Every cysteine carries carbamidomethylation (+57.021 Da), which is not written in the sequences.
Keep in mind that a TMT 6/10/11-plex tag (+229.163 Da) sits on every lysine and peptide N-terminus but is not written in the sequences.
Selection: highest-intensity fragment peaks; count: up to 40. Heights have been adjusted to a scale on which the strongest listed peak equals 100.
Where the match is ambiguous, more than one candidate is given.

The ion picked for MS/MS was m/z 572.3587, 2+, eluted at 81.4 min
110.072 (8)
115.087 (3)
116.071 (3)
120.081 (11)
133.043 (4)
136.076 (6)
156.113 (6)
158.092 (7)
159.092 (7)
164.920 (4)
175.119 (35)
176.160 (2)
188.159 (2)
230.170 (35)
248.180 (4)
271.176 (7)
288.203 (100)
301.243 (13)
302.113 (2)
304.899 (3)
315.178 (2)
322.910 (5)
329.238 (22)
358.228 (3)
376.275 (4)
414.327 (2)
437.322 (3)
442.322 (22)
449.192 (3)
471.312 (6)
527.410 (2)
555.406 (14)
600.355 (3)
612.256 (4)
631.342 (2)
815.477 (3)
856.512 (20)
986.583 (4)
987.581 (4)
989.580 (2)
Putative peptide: VLIWDIR, probability 0.95
Modifications: only the fixed ones | Theoretical neutral mass: 1142.7015 Da | Intensity explained: 74% | Protein: DDB1- and CUL4-associated factor 5 (Dcaf5, Q80T85) | Species: Mus musculus | Order not shown by the fragments: W4-D5
Explained peaks: y1-NH3 = 158.092, Imm-W = 159.092, y1 = 175.119, intact tag = 230.170, y2-NH3 = 271.176, y2 = 288.203, a1 = 301.243, int(WD) = 302.113, b1 = 329.238, a2 = 414.327, b2 = 442.322, a3 = 527.410, b3 = 555.406, y6 = 815.477, b5 = 856.512

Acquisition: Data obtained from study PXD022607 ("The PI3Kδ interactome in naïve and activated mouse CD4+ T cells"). The sample was taken from Mus musculus. Sample conditions: material: CD4+ T cell blasts; extract: streptavidin affinity purification; mixed: p110δ-AviTag vs control pull-down, unstimulated vs TCR-stimulated. Cleaved with trypsin. Acquisition details: instrument Q Exactive Plus, fragmentation HCD.